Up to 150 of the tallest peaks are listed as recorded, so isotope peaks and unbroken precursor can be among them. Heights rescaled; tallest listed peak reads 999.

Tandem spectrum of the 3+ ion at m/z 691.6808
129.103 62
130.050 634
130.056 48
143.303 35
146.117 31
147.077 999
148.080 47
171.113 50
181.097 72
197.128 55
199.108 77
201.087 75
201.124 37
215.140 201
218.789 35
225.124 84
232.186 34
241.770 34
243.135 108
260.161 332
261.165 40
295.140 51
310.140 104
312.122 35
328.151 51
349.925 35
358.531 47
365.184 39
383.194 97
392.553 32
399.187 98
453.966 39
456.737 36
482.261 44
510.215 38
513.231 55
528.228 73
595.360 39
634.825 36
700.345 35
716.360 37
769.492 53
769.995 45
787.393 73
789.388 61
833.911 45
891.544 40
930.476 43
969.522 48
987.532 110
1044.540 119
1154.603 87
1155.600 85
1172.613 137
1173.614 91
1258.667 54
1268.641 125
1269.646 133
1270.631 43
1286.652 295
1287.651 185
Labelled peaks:
mz,ion
130.050,y1-NH3
147.077,y1
148.080,y1 M+1
171.113,int. LG
181.097,int. PT-H2O
199.108,int. PT
201.087,int. EA
201.124,int. TV
215.140,a2
225.124,b2-H2O
243.135,b2
260.161,y2
261.165,y2 M+1
310.140,int. PTE-H2O
328.151,int. PTE
383.194,b4-H2O
399.187,int. PTEA
482.261,b5-H2O
528.228,int. PTEAE
634.825,b12-H2O²⁺
833.911,b16-H2O²⁺
969.522,b9-H2O
987.532,b9
1154.603,b11-H2O
1155.600,b11-H2O M+1
1172.613,b11
1173.614,b11 M+1
1258.667,a12
1268.641,b12-H2O
1269.646,b12-H2O M+1
1286.652,b12
1287.651,b12 M+1
Peptide call: ELGTVMRSLGQNPTEAELQ
Estimated confidence: strong
Theoretical neutral mass: 2072.0208 Da | Error: -0.1 ppm | Bond coverage: 6 of 18 | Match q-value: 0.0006 | From protein: Calmodulin isoform X1 (LOC113505800, A0A7E5WVW2) | Protein's organism: Trichoplusia ni | Residues the ladder does not order: E1-L2, G3-L9, G10-Q11, P13-E17

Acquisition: The sample was obtained from Trichoplusia ni. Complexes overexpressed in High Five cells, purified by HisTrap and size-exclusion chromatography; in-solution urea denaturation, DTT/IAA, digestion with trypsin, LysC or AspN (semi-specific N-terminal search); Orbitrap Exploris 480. Experimental condition: strain: High Five cells; material: purified recombinant human UBR4/KCMF1/CALM1 complex with copurified insect proteins; extract: HisTrap affinity and size-exclusion purification. The proteins underwent Asp-N digestion. Mass spectrometer Orbitrap Exploris 480, fragmentation HCD.